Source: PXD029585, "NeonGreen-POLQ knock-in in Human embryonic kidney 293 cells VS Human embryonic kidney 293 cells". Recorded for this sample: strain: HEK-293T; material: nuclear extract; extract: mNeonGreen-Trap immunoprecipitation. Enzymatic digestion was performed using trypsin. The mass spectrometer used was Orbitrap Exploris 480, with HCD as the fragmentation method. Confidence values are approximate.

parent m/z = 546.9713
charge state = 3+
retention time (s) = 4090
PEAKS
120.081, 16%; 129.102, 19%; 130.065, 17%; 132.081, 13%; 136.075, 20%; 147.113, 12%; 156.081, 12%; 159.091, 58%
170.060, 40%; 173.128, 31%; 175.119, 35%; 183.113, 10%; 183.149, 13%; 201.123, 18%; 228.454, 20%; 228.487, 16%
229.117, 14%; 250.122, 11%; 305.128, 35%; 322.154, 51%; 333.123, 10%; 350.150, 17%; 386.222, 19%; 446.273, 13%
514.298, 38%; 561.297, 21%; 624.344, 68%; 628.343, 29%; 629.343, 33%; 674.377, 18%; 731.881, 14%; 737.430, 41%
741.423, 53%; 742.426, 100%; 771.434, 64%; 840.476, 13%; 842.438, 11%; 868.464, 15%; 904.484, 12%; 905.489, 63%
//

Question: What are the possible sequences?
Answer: RALAPDLMPLDLSAR (confidence 99%)

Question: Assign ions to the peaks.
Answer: b6 at 624.344, y7 at 771.434, b7 at 737.430, y1 at 175.119, y5 at 561.297, y7(2+) at 386.222, y6 at 674.377, b8 at 868.464, a8 at 840.476, y4 at 446.273

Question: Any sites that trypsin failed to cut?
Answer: The chain stayed uncut after R1, which makes 1.

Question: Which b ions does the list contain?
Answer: b6, b7 and b8.

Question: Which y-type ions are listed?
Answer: y1, y4, y5, y6 and y7.

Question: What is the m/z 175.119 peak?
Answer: m/z 175.119 corresponds to y1, i.e. the last residue (R), charge 1+.